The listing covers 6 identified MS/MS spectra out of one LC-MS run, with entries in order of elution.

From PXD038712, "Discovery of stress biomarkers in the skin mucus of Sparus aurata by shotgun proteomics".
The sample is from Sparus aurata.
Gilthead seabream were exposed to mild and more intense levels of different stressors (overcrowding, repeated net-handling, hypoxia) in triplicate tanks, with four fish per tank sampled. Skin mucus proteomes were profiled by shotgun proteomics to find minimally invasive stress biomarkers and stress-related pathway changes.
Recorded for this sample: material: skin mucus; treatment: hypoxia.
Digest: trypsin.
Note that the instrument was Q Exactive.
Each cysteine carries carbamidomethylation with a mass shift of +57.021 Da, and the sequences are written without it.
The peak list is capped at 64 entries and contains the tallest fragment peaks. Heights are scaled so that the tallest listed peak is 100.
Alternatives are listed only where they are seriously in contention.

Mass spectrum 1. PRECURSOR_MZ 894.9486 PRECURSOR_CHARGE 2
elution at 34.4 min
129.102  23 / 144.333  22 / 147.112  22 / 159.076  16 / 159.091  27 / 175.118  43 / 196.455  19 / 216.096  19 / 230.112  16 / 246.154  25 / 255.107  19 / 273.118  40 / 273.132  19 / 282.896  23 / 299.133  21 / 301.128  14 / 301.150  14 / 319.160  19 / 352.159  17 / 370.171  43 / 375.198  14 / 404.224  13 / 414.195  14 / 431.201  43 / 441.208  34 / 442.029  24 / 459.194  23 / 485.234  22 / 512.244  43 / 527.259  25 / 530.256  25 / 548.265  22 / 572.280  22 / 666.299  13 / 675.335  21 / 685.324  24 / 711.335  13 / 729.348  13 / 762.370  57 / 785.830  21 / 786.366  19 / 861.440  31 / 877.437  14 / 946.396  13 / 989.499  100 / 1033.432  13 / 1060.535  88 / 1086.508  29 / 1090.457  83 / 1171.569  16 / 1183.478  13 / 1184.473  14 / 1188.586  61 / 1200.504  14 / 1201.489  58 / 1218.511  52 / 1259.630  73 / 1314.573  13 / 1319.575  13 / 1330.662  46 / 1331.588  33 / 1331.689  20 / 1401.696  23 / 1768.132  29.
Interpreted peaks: y1 +R at 175.118, y2 +A at 246.154, y3 +E at 375.198, y7 at 675.335, y8 +S at 762.370, y9 +V at 861.440, y11 +GA at 989.499, y12 +A at 1060.535, y13 +Q at 1188.586, y14 +A at 1259.630, y15 +A at 1330.662, y16 +A at 1401.696, b2 +AS at 159.076, b3 +G at 216.096, b7 at 530.256, b9 +AQ at 729.348, y13-17 at 1171.569, b4-18 at 299.133, b5-18 at 370.171, b6-18 at 441.208, b7-18 at 512.244, b9-18 at 711.335, int(GTA) at 230.112, int(GTAA) at 301.150
Suggested sequence: ASGTAAAAQAGAVSSGGVEAR, 0.99
Intensity explained: 47%
Backbone bonds with an ion: 14 of 20
Likely interfering peptide: ASNWLQGSCTHTQGDK (2+, m/z 895.40): y1 at 147.112, b3 at 273.118, y3 at 319.160, b4 at 459.194, y5 at 548.265, b5 at 572.280, y6 at 685.324, y7 at 786.366, y8 at 946.396, y9 at 1033.432, y10 at 1090.457, y11 at 1218.511, y12 at 1331.588

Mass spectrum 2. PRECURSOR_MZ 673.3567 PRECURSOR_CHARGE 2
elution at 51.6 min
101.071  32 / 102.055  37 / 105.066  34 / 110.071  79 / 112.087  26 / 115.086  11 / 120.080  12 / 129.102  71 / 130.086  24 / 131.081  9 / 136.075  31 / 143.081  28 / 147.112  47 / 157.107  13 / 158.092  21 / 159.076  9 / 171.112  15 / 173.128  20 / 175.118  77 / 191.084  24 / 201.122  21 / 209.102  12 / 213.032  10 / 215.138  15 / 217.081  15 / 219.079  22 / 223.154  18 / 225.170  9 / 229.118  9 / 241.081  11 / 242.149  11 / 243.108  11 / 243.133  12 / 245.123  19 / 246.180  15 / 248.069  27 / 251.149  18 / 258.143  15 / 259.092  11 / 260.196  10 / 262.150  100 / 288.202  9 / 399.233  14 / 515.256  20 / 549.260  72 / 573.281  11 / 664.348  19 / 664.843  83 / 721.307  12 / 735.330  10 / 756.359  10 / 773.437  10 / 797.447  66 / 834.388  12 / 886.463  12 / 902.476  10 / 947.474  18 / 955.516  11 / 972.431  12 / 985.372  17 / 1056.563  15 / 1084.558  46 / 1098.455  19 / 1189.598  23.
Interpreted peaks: y1 +R at 175.118, y2 +S at 262.150, y5 +SAE at 549.260, y7 +GD at 721.307, y8 +L at 834.388, y9 +L at 947.474, y11 +LE at 1189.598, b3 +RLE at 399.233, b7 at 797.447, b9 +SA at 955.516, b10 +E at 1084.558, y1-18 at 157.107, y1-17 at 158.092, y2-17 at 245.123, a10 at 1056.563, prec-18^2 at 664.348, prec-17^2 at 664.843, imm(E) at 102.055, imm(R-17) at 112.087
Suggested sequence: RLELLGDSAESR, 0.99
Intensity explained: 44%
Backbone bonds with an ion: 8 of 11

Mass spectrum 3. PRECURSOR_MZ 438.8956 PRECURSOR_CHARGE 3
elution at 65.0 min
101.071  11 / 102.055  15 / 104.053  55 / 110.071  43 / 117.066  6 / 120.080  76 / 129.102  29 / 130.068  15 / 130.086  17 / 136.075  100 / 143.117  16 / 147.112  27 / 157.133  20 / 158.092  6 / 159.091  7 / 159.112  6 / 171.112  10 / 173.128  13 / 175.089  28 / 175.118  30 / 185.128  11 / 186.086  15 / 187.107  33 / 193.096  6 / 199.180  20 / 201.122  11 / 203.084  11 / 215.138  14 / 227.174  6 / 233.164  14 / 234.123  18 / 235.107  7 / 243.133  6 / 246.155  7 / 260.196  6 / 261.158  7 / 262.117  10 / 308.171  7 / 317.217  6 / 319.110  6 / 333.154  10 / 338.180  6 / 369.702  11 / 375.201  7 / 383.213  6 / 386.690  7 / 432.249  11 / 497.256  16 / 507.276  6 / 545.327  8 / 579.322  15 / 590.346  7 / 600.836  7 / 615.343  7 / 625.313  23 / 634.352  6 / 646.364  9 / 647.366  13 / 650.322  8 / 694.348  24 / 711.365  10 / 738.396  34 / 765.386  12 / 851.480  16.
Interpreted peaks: y1 +R at 175.118, y2 +A at 246.155, y3 +H at 383.213, y4 +N at 497.256, y5 +Q at 625.313, y6 +L at 738.396, y6^2 at 369.702, y7 +L at 851.480, b2 +MA at 203.084, y1-17 at 158.092, a2 at 175.089, int(ANF) at 333.154, int(NFL) at 375.201, imm(Q) at 101.071, imm(M) at 104.053, imm(H) at 110.071, imm(F) at 120.080
Suggested sequence: MANFLLQNHAR, 0.99
Intensity explained: 38%
Backbone bonds with an ion: 8 of 10

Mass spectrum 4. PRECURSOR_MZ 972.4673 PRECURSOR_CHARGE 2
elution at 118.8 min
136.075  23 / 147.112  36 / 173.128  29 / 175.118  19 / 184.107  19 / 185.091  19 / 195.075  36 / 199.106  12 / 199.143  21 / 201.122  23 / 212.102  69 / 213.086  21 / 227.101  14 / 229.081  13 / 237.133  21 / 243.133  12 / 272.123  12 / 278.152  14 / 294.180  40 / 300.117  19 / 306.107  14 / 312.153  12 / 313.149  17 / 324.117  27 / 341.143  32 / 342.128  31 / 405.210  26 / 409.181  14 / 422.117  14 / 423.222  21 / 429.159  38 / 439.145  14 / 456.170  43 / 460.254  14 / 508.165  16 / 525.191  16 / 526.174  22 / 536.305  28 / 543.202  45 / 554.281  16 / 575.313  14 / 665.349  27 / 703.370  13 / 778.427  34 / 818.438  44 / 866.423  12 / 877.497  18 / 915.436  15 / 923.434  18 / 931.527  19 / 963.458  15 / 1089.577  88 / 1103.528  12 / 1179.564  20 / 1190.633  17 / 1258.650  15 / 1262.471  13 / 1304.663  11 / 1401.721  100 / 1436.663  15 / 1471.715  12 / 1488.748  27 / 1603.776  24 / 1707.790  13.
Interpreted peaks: y1 +K at 147.112, y2 +M at 278.152, y14 at 1436.663, y17 +GDV at 1707.790, b2 +VH at 237.133, b4 +GD at 409.181, b10 at 923.434, b12^2 +AI at 554.281, y10-17 at 1103.528, prec-18^2 at 963.458
Suggested sequence: VHGDVGMAGVAIDTVEDMK, 0.90
Intensity explained: 11%
Backbone bonds with an ion: 7 of 18

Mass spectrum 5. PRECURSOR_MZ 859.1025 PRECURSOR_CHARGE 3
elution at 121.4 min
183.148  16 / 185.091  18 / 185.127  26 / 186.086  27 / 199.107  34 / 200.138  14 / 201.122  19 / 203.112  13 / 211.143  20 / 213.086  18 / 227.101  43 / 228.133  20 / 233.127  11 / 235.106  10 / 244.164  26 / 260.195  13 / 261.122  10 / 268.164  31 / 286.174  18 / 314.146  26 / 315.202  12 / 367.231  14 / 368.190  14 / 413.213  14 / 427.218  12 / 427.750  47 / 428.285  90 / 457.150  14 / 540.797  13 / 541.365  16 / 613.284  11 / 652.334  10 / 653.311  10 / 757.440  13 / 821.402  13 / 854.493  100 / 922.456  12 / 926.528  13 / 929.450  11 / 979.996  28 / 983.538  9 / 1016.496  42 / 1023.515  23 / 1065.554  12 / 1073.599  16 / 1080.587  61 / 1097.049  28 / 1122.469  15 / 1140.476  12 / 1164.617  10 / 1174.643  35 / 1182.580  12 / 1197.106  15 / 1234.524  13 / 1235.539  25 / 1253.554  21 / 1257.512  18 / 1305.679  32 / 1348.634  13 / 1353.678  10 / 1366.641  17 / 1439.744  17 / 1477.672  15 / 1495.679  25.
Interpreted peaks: y2 +LK at 260.195, y4 +PA at 428.285, y5 +I at 541.365, y7 +SE at 757.440, y8 +P at 854.493, y8^2 at 427.750, y9 +E at 983.538, y10 +P at 1080.587, y10^2 at 540.797, b10 at 1140.476, b11 +L at 1253.554, b12 +L at 1366.641, b13 +E at 1495.679, y12-17 at 1305.679, b2-18 at 213.086, b4-18 at 457.150, b10-18 at 1122.469, b11-18 at 1235.539, b12-18 at 1348.634, b13-18 at 1477.672, int(IP-28) at 183.148, int(PS) at 185.091, int(AL) at 185.127, int(EP-28) at 199.107, int(NL-28) at 200.138, int(LS) at 201.122, int(IP) at 211.143, int(EP) at 227.101, int(NL) at 228.133, int(PSEI) at 427.218, int(PEPSEI) at 653.311
Suggested sequence: ETEDVNLSHDLLEPEPSEIPALK, 0.90
Intensity explained: 58%
Backbone bonds with an ion: 10 of 22

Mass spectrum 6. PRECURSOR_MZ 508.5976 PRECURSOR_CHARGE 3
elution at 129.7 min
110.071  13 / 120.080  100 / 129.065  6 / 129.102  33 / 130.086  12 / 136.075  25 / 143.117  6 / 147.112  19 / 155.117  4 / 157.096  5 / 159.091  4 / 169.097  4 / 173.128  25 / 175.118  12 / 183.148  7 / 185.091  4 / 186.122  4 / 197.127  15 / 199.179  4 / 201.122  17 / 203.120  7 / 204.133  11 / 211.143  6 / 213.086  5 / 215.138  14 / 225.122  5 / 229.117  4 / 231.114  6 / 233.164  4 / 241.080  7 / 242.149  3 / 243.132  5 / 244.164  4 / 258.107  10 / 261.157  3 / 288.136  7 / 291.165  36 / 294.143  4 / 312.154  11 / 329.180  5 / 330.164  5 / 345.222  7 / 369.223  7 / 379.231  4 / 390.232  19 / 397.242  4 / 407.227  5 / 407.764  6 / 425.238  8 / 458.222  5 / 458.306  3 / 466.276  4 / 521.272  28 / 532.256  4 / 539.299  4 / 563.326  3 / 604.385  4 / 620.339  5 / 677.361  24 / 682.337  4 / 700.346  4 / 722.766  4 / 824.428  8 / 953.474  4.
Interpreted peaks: y1 +K at 147.112, y2 +G at 204.133, y3 +S at 291.165, y4 +V at 390.232, y5 +M at 521.272, y6 +V at 620.339, y7 +G at 677.361, y8 +F at 824.428, y9 +E at 953.474, b2 +EI at 243.132, b3 +S at 330.164, b6 +IQE at 700.346, y1-18 at 129.102, y1-17 at 130.086, y2-18 at 186.122, b2-18 at 225.122, b3-18 at 312.154, b4-18 at 425.238, b6-18 at 682.337, a2 at 215.138, int(GV) at 157.096, int(IS-28) at 173.128, int(IS) at 201.122, int(VM-28) at 203.120, int(VM) at 231.114, int(IQ) at 242.149, int(QE) at 258.107, int(GVM) at 288.136, int(SIQ) at 329.180, int(SIQE) at 458.222, imm(F) at 120.080
Suggested sequence: EISIQEFGVMVSGK, 0.99
Intensity explained: 69%
Backbone bonds with an ion: 11 of 13